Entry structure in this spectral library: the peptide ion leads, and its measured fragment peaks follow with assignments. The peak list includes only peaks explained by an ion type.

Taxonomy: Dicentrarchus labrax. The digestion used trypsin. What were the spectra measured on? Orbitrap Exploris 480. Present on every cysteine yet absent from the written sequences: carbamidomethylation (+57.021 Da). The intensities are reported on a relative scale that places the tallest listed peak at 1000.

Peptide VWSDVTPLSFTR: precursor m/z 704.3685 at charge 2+
(120.0809 : 290) [immonium F]
(159.0917 : 256) [immonium W]
(175.1192 : 257) [y1]
(258.1605 : 290) [a2]
(286.1544 : 270) [b2]
(389.1478 : 64) [int WSD]
(488.2142 : 86) [b4]
(720.4055 : 503) [y6]
(821.4537 : 397) [y7]
(920.5229 : 212) [y8]
(1035.5532 : 220) [y9]
(1122.5790 : 1000) [y10]
Estimated confidence: 99%

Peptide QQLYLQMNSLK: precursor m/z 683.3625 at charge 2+
(129.1021 : 502) [y1-H2O]
(130.0862 : 213) [y1-NH3]
(136.0756 : 1000) [immonium Y]
(147.1127 : 387) [y1]
(239.1145 : 371) [b2-H2O]
(240.0975 : 623) [b2-NH3]
(249.1599 : 184) [int LY-CO]
(257.1243 : 323) [b2]
(260.1959 : 126) [y2]
(277.1536 : 109) [int LY]
(347.2286 : 147) [y3]
(352.1978 : 152) [b3-H2O]
(353.1821 : 704) [b3-NH3]
(370.2105 : 108) [b3]
(461.2695 : 215) [y4]
(489.7567 : 196) [y8-H2O++]
(515.2584 : 131) [b4-H2O]
(516.2465 : 149) [b4-NH3]
(592.3130 : 379) [y5]
(628.3471 : 113) [b5-H2O]
(674.3600 : 527) [precursor-H2O++]
(702.3640 : 101) [y6-H2O]
(703.3462 : 259) [y6-NH3]
(720.3739 : 497) [y6]
(756.4060 : 115) [b6-H2O]
(816.4287 : 110) [y7-NH3]
(833.4552 : 743) [y7]
(978.5092 : 583) [y8-H2O]
(996.5184 : 583) [y8]
(1088.5164 : 107) [b9-H2O]
(1109.6033 : 471) [y9]
Estimated confidence: 99%